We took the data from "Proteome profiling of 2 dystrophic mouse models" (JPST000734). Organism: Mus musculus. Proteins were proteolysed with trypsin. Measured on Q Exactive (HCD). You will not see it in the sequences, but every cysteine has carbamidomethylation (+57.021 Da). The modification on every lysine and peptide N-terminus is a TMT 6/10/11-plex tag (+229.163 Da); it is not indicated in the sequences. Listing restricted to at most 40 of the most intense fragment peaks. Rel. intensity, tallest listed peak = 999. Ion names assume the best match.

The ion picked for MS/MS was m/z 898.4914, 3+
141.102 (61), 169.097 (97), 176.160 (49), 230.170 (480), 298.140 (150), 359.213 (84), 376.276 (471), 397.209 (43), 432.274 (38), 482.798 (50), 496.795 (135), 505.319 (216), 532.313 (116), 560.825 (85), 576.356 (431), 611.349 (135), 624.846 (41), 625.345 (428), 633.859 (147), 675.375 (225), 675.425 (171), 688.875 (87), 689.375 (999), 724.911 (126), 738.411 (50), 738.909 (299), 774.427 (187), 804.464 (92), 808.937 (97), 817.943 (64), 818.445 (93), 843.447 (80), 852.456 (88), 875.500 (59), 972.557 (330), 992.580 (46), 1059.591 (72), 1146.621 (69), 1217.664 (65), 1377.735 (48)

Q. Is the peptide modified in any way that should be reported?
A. No, none.

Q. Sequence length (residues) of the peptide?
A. It has 19 residues.

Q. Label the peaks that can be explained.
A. 376.276 is y1, 505.319 is y2, 576.356 is y3, 675.425 is y4, 804.464 is y5, 875.500 is y6, 972.557 is y7, 1059.591 is y8, 1146.621 is y9, 1217.664 is y10, 359.213 is b1, 432.274 is b3++, 992.580 is b4, 496.795 is b4++, 532.313 is b5++, 560.825 is b6++, 625.345 is b7++, 1377.735 is b8, 689.375 is b8++, 738.909 is b9++, 774.427 is b10++, 817.943 is b11++, 808.937 is b11-H2O++, 852.456 is b12-H2O++, 141.102 is internal PA-CO, 169.097 is internal PA, 298.140 is internal PAE, 397.209 is internal PAEV, 230.170 is whole tag, 818.445 is b11++ isotope

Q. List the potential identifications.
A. EFKEAGEQVASSPAEVAEK, confident

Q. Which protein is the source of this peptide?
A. 3-hydroxyisobutyrate dehydrogenase, mitochondrial (Hibadh, Q99L13), residues 76 to 94.

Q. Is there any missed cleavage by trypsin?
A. 1 skipped, after K3.

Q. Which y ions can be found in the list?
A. y1, y2, y3, y4, y5, y6, y7, y8, y9 and y10.